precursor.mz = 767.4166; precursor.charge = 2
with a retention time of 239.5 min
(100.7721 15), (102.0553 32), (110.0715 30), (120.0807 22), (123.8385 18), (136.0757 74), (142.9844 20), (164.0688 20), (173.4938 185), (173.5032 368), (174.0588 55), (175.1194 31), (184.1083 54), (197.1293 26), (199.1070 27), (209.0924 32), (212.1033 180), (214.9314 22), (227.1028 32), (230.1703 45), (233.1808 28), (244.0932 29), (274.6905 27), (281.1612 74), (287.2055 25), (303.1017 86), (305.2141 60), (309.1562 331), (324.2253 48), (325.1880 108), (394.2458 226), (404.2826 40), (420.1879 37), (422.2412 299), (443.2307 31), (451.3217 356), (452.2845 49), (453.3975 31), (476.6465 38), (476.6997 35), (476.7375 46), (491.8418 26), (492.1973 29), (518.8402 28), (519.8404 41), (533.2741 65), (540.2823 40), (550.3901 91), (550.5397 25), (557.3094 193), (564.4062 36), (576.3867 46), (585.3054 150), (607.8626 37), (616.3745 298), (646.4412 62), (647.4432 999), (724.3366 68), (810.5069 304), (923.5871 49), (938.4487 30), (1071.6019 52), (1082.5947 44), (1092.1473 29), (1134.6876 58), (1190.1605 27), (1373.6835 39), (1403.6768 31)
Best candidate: (+42.01)-MEPPNLYPVK(+304.21)
P(correct): 99%
Formula: C65[13C]7H113N13[15N]2O19S
Matched intensity: 56%
From protein: Desumoylating isopeptidase 1 (Desi1, Q9CQT7)
Protein positions: 1-10
Organism: Mus musculus
Measured neutral mass: 1532.819 Da
Stretches of unproven order: P4-N5
Labelled peaks: imm E = 102.0553 | imm Y = 136.0757 | b1 = 174.0588 | b2 = 303.1017 | cleaved tag = 305.2141 | internal PPN = 309.1562 | internal PNL = 325.1880 | internal PPNL = 422.2412 | y1 = 451.3217 | y2 = 550.3901 | internal PPNLY = 585.3054 | y8-NH3 2+ = 607.8626 | y8 2+ = 616.3745 | y3 = 647.4432 | b6 = 724.3366 | y4 = 810.5069 | y5 = 923.5871 | y7 = 1134.6876

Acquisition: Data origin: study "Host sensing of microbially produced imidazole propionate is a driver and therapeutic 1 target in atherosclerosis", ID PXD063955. Organism(s): Mus musculus. The protein sample was treated with trypsin for digestion. Precursors were fragmented using HCD; instrument: Orbitrap Fusion.